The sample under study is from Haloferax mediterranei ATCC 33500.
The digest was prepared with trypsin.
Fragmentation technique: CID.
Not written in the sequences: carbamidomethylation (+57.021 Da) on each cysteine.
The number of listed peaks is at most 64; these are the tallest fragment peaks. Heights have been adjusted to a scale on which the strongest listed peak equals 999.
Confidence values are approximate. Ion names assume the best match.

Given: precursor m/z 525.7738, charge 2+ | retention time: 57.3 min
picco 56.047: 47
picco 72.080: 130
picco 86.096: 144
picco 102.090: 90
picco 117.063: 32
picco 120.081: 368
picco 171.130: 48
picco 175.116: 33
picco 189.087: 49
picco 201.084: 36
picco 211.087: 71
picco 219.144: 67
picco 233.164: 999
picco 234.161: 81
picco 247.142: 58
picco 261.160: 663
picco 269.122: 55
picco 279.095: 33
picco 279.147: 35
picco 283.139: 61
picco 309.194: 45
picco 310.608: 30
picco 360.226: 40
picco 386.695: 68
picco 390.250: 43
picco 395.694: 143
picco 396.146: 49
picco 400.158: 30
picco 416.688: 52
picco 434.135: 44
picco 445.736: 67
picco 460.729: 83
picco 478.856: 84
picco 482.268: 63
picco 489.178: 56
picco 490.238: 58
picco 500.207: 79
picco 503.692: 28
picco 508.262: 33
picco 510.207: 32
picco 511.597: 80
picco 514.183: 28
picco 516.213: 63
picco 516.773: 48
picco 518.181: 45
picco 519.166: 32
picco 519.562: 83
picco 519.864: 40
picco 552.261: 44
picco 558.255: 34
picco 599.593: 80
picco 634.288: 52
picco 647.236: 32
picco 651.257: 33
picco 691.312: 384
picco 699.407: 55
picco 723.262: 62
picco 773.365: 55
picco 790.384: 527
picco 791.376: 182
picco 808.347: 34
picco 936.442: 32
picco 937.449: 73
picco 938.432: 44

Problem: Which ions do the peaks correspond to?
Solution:
175.116: y1+ +R
490.238: y3+ +WE
634.288: y5+ +GS
691.312: y6+ +G
790.384: y7+ +V
395.694: y7++
937.449: y8+ +F
261.160: b2+ +LF
360.226: b3+ +V
233.164: a2+
247.142: int(FV)
72.080: immonium V
86.096: immonium L/I
120.081: immonium F

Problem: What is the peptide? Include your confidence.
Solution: LFVGGSWER, 99%

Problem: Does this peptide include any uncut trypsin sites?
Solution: No missed sites.

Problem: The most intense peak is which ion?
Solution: The peak at m/z 233.164 is assigned to a2+, which represents the first 2 residues (LF), charge 1+, minus CO.

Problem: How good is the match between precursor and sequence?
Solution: Theoretical m/z 525.7720; mass error +3.4 ppm.

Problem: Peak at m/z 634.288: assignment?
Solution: The peak at m/z 634.288 is the ion y5+, which here means the last 5 residues (GSWER), charge 1+.